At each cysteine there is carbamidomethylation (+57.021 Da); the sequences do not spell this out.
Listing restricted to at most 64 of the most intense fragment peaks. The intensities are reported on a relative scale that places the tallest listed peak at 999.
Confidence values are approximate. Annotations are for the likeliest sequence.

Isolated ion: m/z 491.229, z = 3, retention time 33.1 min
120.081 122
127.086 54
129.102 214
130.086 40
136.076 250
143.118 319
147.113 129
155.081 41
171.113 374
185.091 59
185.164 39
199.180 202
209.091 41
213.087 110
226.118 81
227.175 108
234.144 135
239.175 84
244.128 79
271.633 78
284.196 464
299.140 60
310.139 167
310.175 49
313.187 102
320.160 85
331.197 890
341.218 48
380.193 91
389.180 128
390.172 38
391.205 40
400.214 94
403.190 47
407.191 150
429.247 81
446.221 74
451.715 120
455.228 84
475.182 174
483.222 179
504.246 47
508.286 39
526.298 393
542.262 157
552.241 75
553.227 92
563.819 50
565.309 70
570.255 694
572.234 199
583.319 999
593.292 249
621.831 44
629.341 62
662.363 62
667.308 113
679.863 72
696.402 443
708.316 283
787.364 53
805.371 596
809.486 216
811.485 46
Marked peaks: [(120.081, "immonium F"), (129.102, "y1-H2O+"), (130.086, "y1-NH3+"), (136.076, "immonium Y"), (147.113, "y1+"), (185.091, "int. PS"), (213.087, "int. PD"), (226.118, "b2-H2O+"), (234.144, "y2+"), (244.128, "b2+"), (310.139, "int. PPD"), (313.187, "y3-H2O+"), (331.197, "y3+"), (389.180, "b3-H2O+"), (403.190, "y7++"), (407.191, "b3+"), (446.221, "y4+"), (451.715, "y8++"), (455.228, "int. KYY"), (475.182, "int. PDFD"), (542.262, "a4+"), (552.241, "b4-H2O+"), (553.227, "b4-NH3+"), (570.255, "b4+"), (572.234, "int. PPDFD"), (593.292, "y5+"), (667.308, "b5+"), (708.316, "y6+"), (787.364, "y7-H2O+"), (805.371, "y7+")]
Top hit: N[Deamidated]KYYPPDFDPSK
Confidence: 0.99
PTMs: deamidation on N1
Chemical formula: C69H94N14O22
Bonds covered: 10 of 11
From protein: Splicing factor YJU2 (YJU2, Q9BW85)
Protein's organism: Homo sapiens
Observed mass: 1470.665 Da

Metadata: Taxonomy: Homo sapiens. Fragmentation mode: HCD.